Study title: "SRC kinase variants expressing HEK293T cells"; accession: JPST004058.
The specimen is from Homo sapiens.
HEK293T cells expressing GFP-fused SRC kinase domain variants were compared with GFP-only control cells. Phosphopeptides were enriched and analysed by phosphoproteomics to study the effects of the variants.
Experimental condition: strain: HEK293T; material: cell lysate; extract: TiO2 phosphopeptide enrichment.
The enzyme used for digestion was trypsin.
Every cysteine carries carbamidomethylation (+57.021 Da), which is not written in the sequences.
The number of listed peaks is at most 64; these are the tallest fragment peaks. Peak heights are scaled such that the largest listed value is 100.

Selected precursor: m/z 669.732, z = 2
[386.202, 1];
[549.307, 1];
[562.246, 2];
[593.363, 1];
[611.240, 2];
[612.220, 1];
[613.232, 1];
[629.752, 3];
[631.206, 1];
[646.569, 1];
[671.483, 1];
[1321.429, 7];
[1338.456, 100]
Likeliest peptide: DY(ph)EY(ph)NRYR [very low, 30%] / DY(ph)EYNRY(ph)R [very low, 15%] / DYEY(ph)NRY(ph)R [very low, 10%] / none of these [low, 45%]
Fragment ions for the first candidate: prec at 1338.46 | y7^2 at 612.22